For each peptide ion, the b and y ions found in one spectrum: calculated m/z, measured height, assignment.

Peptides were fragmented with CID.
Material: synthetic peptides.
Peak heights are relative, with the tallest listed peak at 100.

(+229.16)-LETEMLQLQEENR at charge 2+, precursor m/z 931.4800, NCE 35
289.16  33.3 y2
343.25  54.0 b1
394.70  1.1 y6++
418.20  24.1 y3
458.73  1.1 y7++
472.30  83.9 b2
515.27  2.3 y8++
547.25  23.0 y4
573.34  35.6 b3
580.79  4.6 y9++
645.31  2.3 y10++
675.31  36.8 y5
702.39  100.0 b4
760.36  4.6 y12++
788.39  43.7 y6
833.43  88.5 b5
916.45  44.8 y7
946.51  49.4 b6
1029.53  36.8 y8
1074.57  79.3 b7
1160.57  58.6 y9
1187.65  28.7 b8
1289.62  21.8 y10
1315.71  12.6 b9
1390.66  31.0 y11
1444.76  9.2 b10
1519.71  17.2 y12
1573.80  8.0 b11
1687.84  11.5 b12

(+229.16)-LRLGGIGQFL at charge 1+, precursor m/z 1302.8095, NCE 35
499.36  19.0 b2
577.33  10.0 y5
612.44  5.0 b3
634.36  1.0 y6
669.46  7.0 b4
691.38  2.0 y7
726.48  11.0 b5
804.46  7.0 y8
839.57  10.0 b6
896.59  35.0 b7
960.56  22.0 y9
1024.65  28.0 b8
1171.71  100.0 b9

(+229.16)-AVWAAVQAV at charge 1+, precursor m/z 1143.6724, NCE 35
400.28  11.0 b2
558.32  3.0 y6
586.36  20.0 b3
657.39  35.0 b4
728.43  71.0 b5
744.40  2.0 y7
827.50  94.0 b6
955.56  91.0 b7
1026.59  100.0 b8

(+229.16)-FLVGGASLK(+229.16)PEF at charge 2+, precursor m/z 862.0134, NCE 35
377.24  22.0 b1
392.18  3.0 y3
490.32  35.0 b2
589.39  31.0 b3
646.41  10.0 b4
666.43  100.0 b9++
703.43  9.0 b5
714.95  1.0 b10++
749.44  15.0 y4
774.47  16.0 b6
779.47  40.0 b11++
949.56  13.0 y6
974.59  7.0 b8
1020.59  5.0 y7
1077.61  11.0 y8
1134.64  45.0 y9
1233.70  20.0 y10
1331.85  10.0 b9
1346.79  12.0 y11

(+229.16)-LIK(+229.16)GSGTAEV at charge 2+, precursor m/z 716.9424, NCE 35
343.25  9.0 b1
456.34  5.0 b2
479.33  5.0 b5++
507.84  3.0 b6++
545.82  9.0 y9++
558.36  23.0 b7++
593.88  40.0 b8++
620.29  1.0 y7
658.40  100.0 b9++
813.60  5.0 b3
870.62  1.0 b4
957.65  2.0 b5
977.55  10.0 y8
1090.63  10.0 y9
1115.72  2.0 b7
1186.76  2.0 b8

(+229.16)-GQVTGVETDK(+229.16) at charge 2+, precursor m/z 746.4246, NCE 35
287.19  10.0 b1
376.28  100.0 y1
415.25  37.0 b2
491.30  9.0 y2
514.32  29.0 b3
592.35  32.0 y3
603.33  1.0 y9++
615.37  27.0 b4
672.39  25.0 b5
721.39  26.0 y4
771.46  26.0 b6
820.46  9.0 y5
877.48  36.0 y6
900.50  31.0 b7
978.53  48.0 y7
1001.55  7.0 b8
1077.60  18.0 y8
1116.57  100.0 b9
1205.66  4.0 y9

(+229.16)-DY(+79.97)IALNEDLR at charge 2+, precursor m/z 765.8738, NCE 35
288.20  65.0 y2
345.20  7.0 b1
403.23  5.0 y3
472.26  1.0 y8++
532.27  4.0 y4
588.23  6.0 b2
646.32  13.0 y5
701.31  17.0 b3
759.40  4.0 y6
772.35  10.0 b4
830.44  9.0 y7
885.43  25.0 b5
943.52  5.0 y8
999.47  12.0 b6
1128.52  11.0 b7
1186.55  7.0 y9
1243.54  100.0 b8
1356.63  7.0 b9